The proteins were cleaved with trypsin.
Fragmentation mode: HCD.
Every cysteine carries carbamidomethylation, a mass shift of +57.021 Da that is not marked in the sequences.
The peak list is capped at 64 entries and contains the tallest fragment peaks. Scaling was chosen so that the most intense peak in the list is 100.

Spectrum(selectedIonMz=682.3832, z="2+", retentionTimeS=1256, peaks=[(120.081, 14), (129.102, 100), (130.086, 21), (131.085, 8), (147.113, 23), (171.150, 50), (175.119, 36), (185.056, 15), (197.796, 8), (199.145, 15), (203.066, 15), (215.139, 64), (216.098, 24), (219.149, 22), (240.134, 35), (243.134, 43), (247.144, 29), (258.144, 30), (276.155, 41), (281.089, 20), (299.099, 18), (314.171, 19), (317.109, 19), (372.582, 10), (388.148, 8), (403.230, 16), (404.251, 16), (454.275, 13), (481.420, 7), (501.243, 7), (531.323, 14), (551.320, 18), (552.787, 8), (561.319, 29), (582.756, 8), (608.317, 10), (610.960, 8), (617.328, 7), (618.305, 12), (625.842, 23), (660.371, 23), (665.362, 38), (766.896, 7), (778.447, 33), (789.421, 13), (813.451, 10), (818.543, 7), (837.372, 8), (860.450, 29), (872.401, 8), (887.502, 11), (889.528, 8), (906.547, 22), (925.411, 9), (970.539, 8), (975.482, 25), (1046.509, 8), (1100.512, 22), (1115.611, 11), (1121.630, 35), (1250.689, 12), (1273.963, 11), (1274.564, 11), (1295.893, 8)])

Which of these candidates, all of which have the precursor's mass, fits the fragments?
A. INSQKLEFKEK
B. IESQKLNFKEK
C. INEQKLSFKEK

Answer: B
The b and y ion matches total 7 for A, 13 for B and 7 for C.

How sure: 99%
Annotated peaks: 129.102 = y(1)-H2O; 215.139 = a(2); 243.134 = b(2); 276.155 = y(2); 665.362 = y(5); 1121.630 = y(9); 778.447 = y(6); 258.144 = y(2)-H2O; 561.319 = y(9)++; 147.113 = y(1); 625.842 = y(10)++; 906.547 = y(7); 130.086 = y(1)-NH3; 551.320 = y(4); 404.251 = y(3); 120.081 = F immonium; 1250.689 = y(10); 813.451 = b(7); 617.328 = y(10)-NH3++